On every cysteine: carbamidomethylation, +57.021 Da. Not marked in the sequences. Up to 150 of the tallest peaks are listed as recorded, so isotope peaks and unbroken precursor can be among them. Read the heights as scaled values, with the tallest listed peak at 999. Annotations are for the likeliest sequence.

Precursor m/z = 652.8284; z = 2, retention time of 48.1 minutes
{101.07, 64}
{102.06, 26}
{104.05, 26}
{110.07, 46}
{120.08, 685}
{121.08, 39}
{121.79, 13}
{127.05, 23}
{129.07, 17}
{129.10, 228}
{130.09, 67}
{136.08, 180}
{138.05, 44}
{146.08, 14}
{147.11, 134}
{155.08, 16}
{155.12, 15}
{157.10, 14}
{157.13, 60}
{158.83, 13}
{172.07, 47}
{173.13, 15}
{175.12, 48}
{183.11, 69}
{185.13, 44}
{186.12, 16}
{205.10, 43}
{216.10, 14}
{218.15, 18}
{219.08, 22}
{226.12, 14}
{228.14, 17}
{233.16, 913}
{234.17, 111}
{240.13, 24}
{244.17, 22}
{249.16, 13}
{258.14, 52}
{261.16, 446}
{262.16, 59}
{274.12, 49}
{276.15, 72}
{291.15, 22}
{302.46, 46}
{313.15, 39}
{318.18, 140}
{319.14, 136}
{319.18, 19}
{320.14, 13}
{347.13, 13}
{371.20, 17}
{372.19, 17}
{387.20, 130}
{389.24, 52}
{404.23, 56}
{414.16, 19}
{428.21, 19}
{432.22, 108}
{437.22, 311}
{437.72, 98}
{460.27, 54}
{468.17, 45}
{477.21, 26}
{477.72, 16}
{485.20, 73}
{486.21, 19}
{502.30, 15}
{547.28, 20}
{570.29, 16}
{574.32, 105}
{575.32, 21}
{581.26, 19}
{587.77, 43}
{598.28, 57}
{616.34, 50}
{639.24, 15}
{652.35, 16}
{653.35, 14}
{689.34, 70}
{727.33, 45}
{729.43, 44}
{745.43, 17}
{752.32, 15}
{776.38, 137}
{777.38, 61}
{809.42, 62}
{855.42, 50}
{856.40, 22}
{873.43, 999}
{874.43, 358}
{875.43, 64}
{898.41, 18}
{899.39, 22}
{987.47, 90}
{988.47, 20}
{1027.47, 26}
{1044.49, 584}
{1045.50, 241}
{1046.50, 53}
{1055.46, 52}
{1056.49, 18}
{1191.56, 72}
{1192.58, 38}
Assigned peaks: 147.11 y1 +K, 276.15 y2 +E, 389.24 y3 +L, 460.27 y4 +A, 574.32 y5 +N, 689.34 y6 +D, 776.38 y7 +S, 873.43 y8 +P, 437.22 y8^2+, 987.47 y9 +N, 1044.49 y10 +G, 1191.56 y11 +F, 261.16 b2 +LF, 318.18 b3 +G, 432.22 b4 +N, 129.10 y1-H2O, 130.09 y1-NH3, 258.14 y2-H2O, 855.42 y8-H2O, 856.40 y8-NH3, 428.21 y8-H2O^2+, 1027.47 y10-NH3, 587.77 y11-NH3^2+, 898.41 b9-H2O, 899.39 b9-NH3, 233.16 a2, 404.23 a4, 157.13 internal AL-CO, 172.07 internal GN, 185.13 internal AL, 205.10 internal FG, 319.14 internal FGN, 414.16 internal NPSD, 485.20 internal PSDNA, 598.28 internal PSDNAL, 102.06 imm E, 120.08 imm F, 121.08 imm F iso1, 234.17 a2 iso1, 262.16 b2 iso1, 320.14 internal FGN iso1, 437.72 y8^2+ iso1, 575.32 y5 iso1, 777.38 y7 iso1, 874.43 y8 iso1, 875.43 y8 iso2, 988.47 y9 iso1, 1045.50 y10 iso1, 1046.50 y10 iso2
First choice: LFGNPSDNALEK (prob. 0.99)
PTMs: none
Molecular formula: C57H89N15O20
Mass error: +1.1 ppm
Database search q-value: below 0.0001
Protein match: Serpin domain-containing protein (A0A7M7QHV4)
Observed mass: 1303.642 Da

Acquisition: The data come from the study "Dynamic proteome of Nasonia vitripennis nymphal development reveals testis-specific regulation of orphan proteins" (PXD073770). This sample is of Nasonia vitripennis origin. Enzyme: trypsin. The mass spectrometer was Q Exactive HF.